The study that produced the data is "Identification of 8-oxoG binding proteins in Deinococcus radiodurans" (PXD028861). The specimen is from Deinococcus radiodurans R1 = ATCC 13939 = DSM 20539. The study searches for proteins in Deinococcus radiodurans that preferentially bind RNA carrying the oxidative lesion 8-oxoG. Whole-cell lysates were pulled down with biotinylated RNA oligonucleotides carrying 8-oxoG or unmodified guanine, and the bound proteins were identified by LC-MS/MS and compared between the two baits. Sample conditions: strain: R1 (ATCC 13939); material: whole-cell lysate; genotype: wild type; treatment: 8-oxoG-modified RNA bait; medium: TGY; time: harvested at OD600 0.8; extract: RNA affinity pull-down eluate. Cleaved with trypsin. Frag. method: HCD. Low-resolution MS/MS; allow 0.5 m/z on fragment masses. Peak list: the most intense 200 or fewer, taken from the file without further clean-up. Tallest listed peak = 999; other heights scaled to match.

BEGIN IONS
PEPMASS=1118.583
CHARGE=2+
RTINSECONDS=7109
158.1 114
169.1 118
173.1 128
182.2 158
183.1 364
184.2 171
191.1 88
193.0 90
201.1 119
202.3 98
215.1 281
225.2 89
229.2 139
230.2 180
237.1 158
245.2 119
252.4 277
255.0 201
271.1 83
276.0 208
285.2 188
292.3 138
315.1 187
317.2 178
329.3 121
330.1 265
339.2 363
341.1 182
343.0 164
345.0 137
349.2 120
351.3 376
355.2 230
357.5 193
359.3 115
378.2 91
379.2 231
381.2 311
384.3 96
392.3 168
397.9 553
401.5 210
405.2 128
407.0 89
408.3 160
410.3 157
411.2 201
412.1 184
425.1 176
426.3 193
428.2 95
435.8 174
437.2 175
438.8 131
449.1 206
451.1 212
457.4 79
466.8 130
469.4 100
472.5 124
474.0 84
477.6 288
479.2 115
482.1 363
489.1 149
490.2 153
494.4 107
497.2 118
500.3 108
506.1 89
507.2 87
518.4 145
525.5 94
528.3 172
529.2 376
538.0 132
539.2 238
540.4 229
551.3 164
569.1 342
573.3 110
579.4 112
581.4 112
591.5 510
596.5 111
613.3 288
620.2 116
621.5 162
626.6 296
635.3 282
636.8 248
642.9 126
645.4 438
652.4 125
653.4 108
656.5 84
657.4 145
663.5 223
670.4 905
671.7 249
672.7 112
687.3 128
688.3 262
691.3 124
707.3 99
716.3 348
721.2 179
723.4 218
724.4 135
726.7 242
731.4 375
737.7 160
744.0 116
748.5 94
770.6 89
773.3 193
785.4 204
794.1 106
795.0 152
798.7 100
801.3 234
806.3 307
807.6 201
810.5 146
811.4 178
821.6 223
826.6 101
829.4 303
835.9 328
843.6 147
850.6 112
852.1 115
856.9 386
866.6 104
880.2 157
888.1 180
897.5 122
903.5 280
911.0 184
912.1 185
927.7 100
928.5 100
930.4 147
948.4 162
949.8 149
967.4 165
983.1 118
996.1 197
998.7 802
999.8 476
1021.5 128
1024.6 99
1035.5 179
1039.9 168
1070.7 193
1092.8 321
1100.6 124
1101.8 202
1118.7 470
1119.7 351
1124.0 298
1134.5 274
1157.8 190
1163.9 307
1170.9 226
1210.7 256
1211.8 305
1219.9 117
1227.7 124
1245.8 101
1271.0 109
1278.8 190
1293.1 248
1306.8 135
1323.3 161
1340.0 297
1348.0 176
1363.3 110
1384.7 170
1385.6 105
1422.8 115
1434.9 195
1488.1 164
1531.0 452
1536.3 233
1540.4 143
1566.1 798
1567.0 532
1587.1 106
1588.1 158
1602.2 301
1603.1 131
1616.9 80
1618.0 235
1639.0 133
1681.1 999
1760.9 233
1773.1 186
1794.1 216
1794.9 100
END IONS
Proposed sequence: SLGNAIDPEELVAAWPVDAIR
Certainty: 90%
Runners-up: none found
Modifications: none | Calculated mass: 2235.1535 Da | Share of listed intensity explained: 14% | Cleavages seen: 9 of 20 | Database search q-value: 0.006 | Protein: Methionine--tRNA ligase (metG, Q9RUF3) | Position in protein: 320-340 | Species: Deinococcus radiodurans | Order not shown by the fragments: S1-A5, P8-E9, E10-V12, P16-D18, A19-R21
Peak annotations:
mz,ion
230.2,a(3)+
359.3,y(3)+
426.3,b(5)-NH3+
457.4,y(4)-NH3+
670.4,y(6)+
856.9,y(7)+
927.7,y(8)+
998.7,y(9)+
999.8,y(9)+ iso1
1340.0,y(12)+
1566.1,y(14)+
1681.1,y(15)+
1794.1,y(16)+